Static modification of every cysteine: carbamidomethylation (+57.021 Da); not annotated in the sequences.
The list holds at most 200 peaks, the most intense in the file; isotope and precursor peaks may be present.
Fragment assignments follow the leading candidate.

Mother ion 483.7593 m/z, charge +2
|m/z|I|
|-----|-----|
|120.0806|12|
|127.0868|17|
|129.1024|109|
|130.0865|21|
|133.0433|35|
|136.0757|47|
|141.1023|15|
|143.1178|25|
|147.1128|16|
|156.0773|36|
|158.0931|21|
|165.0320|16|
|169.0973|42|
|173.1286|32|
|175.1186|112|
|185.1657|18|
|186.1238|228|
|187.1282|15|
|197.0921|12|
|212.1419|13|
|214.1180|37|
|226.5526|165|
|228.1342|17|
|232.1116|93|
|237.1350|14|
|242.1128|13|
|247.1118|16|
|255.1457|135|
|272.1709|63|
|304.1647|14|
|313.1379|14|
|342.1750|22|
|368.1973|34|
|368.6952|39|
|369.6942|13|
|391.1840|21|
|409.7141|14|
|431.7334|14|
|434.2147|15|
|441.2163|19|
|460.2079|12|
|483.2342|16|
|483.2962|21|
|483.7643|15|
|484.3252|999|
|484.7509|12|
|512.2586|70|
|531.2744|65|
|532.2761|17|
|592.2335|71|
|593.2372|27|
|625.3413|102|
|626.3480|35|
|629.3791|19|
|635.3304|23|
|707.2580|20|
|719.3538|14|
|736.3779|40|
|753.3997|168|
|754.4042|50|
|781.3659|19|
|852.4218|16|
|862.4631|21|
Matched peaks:
y1 +R: 175.1186
y2 +E: 304.1647
y3 +H: 441.2163
y4 +A: 512.2586
y5 +L: 625.3413
y6 +Q: 753.3997
b2 +NV: 214.1180
b3 +Q: 342.1750
y1-NH3: 158.0931
y6-NH3: 736.3779
y6-H2O^2: 368.1973
y6-NH3^2: 368.6952
b2-NH3: 197.0921
a2: 186.1238
int. VQ: 228.1342
a2+i: 187.1282
y5+i: 626.3480
y6+i: 754.4042
Suggested sequence: NVQLAHER
Assignment confidence: very strong
Formula: C40H67N15O13 | Theoretical neutral mass: 965.5043 Da | Matched intensity: 30% | Bond coverage: 6 of 7 | Organism: Fervidobacterium changbaicum | Measured neutral mass: 965.504 Da | Specificity: one end was not made by the enzyme

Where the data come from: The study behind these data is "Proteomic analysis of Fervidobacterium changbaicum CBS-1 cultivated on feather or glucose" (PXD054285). The sample originates from Fervidobacterium changbaicum. Recorded for this sample: strain: CBS-1; genome: CP026721. Digestion protease: trypsin. MS instrument: Orbitrap Exploris 480.